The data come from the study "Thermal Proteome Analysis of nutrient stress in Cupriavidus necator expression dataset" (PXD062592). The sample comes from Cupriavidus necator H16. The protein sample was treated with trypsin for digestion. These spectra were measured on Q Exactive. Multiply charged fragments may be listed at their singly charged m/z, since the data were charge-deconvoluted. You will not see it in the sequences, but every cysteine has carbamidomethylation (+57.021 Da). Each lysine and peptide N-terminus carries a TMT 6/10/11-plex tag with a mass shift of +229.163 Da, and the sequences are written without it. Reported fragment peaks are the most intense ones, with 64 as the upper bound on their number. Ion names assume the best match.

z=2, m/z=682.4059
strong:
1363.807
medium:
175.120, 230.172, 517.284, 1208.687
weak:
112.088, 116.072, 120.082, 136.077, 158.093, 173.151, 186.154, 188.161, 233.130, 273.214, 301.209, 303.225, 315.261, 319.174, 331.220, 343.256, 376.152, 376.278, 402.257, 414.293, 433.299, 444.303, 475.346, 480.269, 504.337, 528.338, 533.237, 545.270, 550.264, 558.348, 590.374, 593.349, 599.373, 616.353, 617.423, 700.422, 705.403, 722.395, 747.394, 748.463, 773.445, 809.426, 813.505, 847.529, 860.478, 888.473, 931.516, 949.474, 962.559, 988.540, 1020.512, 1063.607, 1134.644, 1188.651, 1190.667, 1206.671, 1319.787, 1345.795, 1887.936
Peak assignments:
whole tag	230.172
a1	273.214
b1	301.209
y1	376.278
b2	402.257
y2	433.299
y3	504.337
b3	517.284
b4	616.353
y4	617.423
b5	747.394
y5	748.463
y6	847.529
b6	860.478
b7	931.516
y7	962.559
b8	988.540
y8	1063.607
p	1363.807
Best match: ATDVMIAGK
ID confidence: almost certain, 99%
Mass error: +1.9 ppm
Share of listed intensity explained: 59%
Backbone bonds with an ion: 8 of 8
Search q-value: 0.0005
Protein: Adenosylhomocysteinase (ahcY, Q0KF25)
Organism: Cupriavidus necator